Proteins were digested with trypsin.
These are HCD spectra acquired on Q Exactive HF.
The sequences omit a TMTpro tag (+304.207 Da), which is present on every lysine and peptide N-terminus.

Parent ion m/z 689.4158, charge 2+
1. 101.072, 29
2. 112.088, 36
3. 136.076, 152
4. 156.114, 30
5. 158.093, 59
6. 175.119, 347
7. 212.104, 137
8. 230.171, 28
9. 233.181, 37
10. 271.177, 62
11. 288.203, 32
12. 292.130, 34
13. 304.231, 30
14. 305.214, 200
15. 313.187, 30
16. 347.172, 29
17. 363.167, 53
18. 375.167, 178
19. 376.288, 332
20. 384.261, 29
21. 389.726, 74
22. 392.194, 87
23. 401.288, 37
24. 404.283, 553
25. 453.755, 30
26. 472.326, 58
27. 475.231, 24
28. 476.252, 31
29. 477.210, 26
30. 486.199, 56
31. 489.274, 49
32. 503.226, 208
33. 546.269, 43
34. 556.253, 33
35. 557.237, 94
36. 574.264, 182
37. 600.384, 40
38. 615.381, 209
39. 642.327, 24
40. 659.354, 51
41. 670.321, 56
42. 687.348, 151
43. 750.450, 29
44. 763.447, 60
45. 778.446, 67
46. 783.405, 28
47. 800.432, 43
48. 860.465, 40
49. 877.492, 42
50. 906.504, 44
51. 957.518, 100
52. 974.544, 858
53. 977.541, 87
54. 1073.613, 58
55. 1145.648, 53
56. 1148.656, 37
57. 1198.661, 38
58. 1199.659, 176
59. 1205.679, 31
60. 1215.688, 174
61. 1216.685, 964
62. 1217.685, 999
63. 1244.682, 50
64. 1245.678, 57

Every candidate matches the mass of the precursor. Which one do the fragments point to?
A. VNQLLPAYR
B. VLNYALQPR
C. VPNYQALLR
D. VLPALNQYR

C, VPNYQALLR. Count of matched b and y ions: 3 for A, 3 for B, 13 for C and 3 for D.

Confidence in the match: 99%
Annotation:
974.54: y8
404.28: b1
175.12: y1
376.29: a1
615.38: b3
503.23: int(PNYQ)
305.21: tag ion
574.26: int(PNYQA)
375.17: int(PNY)
136.08: Y immonium
687.35: int(PNYQAL)
212.10: int(PN)
957.52: y8-NH3
977.54: b6
778.45: b4
271.18: y2-NH3
763.45: y6
158.09: y1-NH3
472.33: y4
363.17: int(YQA)
906.50: b5
877.49: y7
600.38: y5
860.47: y7-NH3
401.29: y3
112.09: R-NH3 immonium
292.13: int(YQ)
288.20: y2
476.25: int(YQAL)
313.19: int(QAL)
384.26: y3-NH3
750.45: a4
101.07: Q immonium
477.21: int(NYQA)